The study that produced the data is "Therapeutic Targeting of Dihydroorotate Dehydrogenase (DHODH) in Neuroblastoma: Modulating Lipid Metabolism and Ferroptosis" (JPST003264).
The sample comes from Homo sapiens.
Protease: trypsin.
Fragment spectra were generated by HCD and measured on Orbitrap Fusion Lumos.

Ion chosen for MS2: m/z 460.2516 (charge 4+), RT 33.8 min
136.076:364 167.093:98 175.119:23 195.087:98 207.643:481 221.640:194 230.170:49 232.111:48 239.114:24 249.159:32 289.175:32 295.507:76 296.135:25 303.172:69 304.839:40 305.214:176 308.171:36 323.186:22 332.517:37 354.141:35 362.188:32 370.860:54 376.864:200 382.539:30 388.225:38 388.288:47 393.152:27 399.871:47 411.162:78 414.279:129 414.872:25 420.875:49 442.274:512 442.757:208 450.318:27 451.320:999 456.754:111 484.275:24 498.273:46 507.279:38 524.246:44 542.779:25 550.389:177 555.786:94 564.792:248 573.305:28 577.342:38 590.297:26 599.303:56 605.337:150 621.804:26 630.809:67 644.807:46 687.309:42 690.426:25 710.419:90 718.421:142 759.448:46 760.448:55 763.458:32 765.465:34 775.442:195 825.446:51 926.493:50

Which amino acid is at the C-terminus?
Lysine (K).

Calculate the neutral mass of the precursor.
It comes to 1836.977 Da, via (m/z − 1.00728) × 4.

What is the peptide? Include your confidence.
[+304.2071]-HYLGHTDC[+57.0215]VK[+304.2071] (99%)

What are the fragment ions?
m/z 451.320: y1
m/z 442.274: b1
m/z 136.076: immonium Y
m/z 564.792: b7^2
m/z 376.864: b7^3
m/z 775.442: b4
m/z 221.640: b1^2
m/z 550.389: y2
m/z 305.214: tag ion
m/z 605.337: b2
m/z 718.421: b3
m/z 414.279: a1
m/z 456.754: b5^2
m/z 195.087: internal GH
m/z 167.093: internal GH-28
m/z 555.786: b7-18^2
m/z 710.419: y3
m/z 411.162: internal GHTD
m/z 303.172: b2^2
m/z 825.446: y4
m/z 926.493: y5
m/z 644.807: b8^2
m/z 498.273: b6-18^2
m/z 304.839: b5^3
m/z 577.342: a2
m/z 507.279: b6^2
m/z 388.225: b4^2
m/z 308.171: internal LGH
m/z 354.141: internal HTD
m/z 296.135: internal GHT
m/z 690.426: a3
m/z 239.114: internal HT

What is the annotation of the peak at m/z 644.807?
mz=644.807; ion=b8^2; description=the first 8 residues (HYLGHTDC), charge 2+

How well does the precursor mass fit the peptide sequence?
The theoretical m/z is 460.2523, which gives an error of -1.6 ppm.